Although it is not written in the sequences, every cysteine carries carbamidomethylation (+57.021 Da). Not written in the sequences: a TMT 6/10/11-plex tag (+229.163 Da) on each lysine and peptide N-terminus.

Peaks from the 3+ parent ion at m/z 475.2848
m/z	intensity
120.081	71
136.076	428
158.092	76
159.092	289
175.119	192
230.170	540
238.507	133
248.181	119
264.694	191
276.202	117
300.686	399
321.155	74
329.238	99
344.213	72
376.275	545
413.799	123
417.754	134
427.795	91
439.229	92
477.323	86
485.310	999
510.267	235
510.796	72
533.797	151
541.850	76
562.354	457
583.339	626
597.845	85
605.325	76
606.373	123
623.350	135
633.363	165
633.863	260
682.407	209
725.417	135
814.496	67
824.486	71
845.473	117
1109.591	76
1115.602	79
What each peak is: y1 +K at 376.275, y2 +W at 562.354, y3 +Y at 725.417, y4 +V at 824.486, b1 +V at 329.238, b3^2 +RD at 300.686, b3-NH3 at 583.339, b4-NH3 at 682.407, b5-NH3 at 845.473, imm Y at 136.076, imm W at 159.092, cleaved tag at 230.170
Putative peptide: VRDVYWK
Probability correct: 99%
Chemical formula: C62[13C]8H108N14[15N]2O15; Calculated mass: 1422.8389 Da; Share of listed intensity explained: 48%; Bonds covered: 5 of 6; Source protein: Splicing factor 3B subunit 1 (SF3B1, O75533); Protein positions: 1261-1267; Species: Homo sapiens; Neutral mass: 1422.833 Da; Residues whose order the peaks leave open: R2-D3

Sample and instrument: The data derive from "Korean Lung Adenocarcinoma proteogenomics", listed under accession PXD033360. Origin (species): Homo sapiens. The peptides result from digestion with trypsin. The fragmentation method was HCD, and the measurements were made on Q Exactive.